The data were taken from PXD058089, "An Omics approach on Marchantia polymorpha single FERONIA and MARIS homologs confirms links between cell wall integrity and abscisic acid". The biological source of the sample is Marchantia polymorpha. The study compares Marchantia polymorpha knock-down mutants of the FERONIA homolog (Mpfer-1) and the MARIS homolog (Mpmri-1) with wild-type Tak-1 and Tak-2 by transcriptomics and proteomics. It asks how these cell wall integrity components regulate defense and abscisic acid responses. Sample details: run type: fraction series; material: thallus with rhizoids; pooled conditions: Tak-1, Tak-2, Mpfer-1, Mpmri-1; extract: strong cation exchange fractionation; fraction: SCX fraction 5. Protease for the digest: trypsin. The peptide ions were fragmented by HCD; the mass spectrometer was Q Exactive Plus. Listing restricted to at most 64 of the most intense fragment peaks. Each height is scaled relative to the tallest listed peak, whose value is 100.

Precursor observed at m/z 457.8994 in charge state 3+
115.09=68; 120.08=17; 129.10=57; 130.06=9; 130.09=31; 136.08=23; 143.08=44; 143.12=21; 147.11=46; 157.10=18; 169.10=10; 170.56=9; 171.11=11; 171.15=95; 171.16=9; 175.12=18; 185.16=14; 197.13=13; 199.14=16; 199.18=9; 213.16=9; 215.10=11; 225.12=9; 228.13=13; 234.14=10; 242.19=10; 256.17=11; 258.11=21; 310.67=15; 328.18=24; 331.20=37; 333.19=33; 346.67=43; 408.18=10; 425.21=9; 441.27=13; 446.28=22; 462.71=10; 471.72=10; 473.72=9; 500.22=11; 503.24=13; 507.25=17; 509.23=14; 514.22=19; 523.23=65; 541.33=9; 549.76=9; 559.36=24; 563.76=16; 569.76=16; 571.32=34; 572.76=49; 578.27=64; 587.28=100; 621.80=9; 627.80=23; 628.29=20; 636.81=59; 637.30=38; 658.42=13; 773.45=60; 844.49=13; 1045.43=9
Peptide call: VVGVALDYSVPSK + a calcium ion in place of two protons (+37.947 Da) (site open)
Confidence: 0.90
Protein match: UspA domain-containing protein (AXG93_3817s1360, A0A176W1T9) | Location: 155-167 | Species: Marchantia polymorpha | Observed mass: 1370.676 Da
Annotation: y1 147.11 | y2 234.14 | y3 331.20 | y8^2 473.72 | y9^2 509.23 | y11^2 587.28 | y12^2 636.81 | b2 199.14 | b3 256.17 | y1-H2O 129.10 | y1-NH3 130.09 | y3-H2O^2 157.10 | y9-H2O^2 500.22 | y10-H2O^2 549.76 | y11-H2O^2 578.27 | y12-H2O^2 627.80 | y12-NH3^2 628.29 | a2 171.15 | int. GVA 228.13 | Imm-Y 136.08